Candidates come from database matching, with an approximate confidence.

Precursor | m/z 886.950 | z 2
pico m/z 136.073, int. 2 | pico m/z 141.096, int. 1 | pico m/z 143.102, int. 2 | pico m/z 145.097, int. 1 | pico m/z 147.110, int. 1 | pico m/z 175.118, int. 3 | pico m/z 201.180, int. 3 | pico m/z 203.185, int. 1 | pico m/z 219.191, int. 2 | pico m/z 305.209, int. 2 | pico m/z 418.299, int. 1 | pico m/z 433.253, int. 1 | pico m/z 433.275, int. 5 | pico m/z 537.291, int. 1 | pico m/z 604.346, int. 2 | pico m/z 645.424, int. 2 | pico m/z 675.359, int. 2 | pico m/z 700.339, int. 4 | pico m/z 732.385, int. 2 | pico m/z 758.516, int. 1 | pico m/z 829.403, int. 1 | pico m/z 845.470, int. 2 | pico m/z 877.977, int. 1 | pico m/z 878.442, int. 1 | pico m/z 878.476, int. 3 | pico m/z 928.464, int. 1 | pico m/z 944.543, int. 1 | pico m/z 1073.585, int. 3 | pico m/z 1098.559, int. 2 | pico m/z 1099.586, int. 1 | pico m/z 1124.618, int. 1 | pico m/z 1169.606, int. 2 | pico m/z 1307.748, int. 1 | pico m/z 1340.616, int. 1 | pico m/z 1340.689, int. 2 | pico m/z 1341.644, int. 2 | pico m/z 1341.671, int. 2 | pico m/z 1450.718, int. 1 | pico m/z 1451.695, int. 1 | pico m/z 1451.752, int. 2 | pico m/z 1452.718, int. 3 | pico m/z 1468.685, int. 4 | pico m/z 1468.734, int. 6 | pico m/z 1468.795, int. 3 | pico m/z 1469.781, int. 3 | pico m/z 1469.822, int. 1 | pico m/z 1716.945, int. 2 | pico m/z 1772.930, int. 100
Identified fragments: 136.073 (imm Y), 175.118 (y1), 305.209 (whole tag), 433.275 (b1), 604.346 (b3), 700.339 (y5), 732.385 (b5), 845.470 (b6), 877.977 (parent-H2O 2+), 878.442 (parent-NH3 2+), 878.476 (parent-H2O 2+ iso1), 928.464 (y7), 944.543 (b7), 1073.585 (b8), 1098.559 (y9), 1169.606 (y10), 1452.718 (b11-H2O)
First choice: (+304.21)-QGNAGIVEYAYQR (99%)
Formula: C71[13C]7H121N22[15N]O24; Calculated monoisotopic mass: 1771.9160 Da; Intensity explained: 20%; Backbone bonds with an ion: 8 of 12; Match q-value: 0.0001; Order taken from the database: G2-N3, Y9-Q12

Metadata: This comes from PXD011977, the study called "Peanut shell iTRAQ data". Sample source (organism): Arachis hypogaea. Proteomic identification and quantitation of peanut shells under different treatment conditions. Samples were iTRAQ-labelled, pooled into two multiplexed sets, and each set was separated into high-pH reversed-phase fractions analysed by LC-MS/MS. Digestion was done with trypsin. The instrument in this experiment was TripleTOF 5600.